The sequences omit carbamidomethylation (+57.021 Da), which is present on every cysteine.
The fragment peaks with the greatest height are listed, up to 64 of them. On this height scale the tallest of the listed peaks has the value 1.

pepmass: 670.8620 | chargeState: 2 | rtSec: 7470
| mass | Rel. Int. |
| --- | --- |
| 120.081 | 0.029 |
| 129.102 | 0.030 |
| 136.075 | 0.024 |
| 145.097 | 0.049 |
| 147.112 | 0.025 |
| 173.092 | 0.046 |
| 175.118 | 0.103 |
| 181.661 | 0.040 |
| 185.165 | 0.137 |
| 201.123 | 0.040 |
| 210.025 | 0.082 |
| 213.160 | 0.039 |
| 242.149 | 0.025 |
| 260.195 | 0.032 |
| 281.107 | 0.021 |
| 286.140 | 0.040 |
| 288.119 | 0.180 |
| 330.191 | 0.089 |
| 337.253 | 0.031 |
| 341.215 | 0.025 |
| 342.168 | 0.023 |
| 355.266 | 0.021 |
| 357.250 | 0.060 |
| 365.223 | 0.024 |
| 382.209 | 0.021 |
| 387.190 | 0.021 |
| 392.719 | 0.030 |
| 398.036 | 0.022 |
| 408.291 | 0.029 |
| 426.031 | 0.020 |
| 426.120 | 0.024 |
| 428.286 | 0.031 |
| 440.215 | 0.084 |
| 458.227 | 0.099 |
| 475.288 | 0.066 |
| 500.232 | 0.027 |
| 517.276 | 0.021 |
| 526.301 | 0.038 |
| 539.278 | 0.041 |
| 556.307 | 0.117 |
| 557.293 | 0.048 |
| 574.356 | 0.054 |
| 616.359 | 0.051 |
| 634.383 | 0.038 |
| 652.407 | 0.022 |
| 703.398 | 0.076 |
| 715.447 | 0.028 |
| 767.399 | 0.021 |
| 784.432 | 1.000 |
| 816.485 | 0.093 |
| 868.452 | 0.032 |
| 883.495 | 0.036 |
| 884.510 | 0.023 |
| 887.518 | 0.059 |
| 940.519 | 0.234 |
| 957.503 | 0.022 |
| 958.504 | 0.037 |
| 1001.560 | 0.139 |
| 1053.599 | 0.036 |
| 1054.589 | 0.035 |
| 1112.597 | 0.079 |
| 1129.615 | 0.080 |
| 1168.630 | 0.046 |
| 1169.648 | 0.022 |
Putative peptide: TADLGVPAVNLDR, secure, 99%
Mods: none; Monoisotopic mass: 1339.7096 Da; Precursor error: -0.1 ppm; Bond coverage: 7 of 12; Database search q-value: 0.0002; Source protein: Putative antitoxin VapB37 (vapB37, P9WJ27); Location: 51-63; Protein's organism: Mycobacterium tuberculosis; Measured neutral mass: 1339.709 Da
Marked peaks: y1 +R at 175.118, y4 +NLD at 517.276, y7 +PAV at 784.432, y7(2+) at 392.719, y8 +V at 883.495, y9 +G at 940.519, y10 +L at 1053.599, y11 +D at 1168.630, b2 +TA at 173.092, b3 +D at 288.119, b5 +LG at 458.227, b6 +V at 557.293, y7-NH3 at 767.399, b5-H2O at 440.215, b6-H2O at 539.278, a2 at 145.097, internal-DLG at 286.140, internal-PAVN at 382.209
Further peaks fit a co-eluting peptide: VIQNALEVSQLK/2 at m/z 671.39, with y1 at 147.112, b2 at 213.160, y2 at 260.195, y4 at 475.288, b5 at 526.301, y5 at 574.356, y6 at 703.398, y7 at 816.485, y8 at 887.518, y9 at 1001.560, y10 at 1129.615

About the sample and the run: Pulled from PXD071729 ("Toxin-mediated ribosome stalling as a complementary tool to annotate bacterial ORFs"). The sample was taken from Mycobacterium tuberculosis H37Rv. Protease used: trypsin. Instrument for these spectra: Orbitrap Eclipse.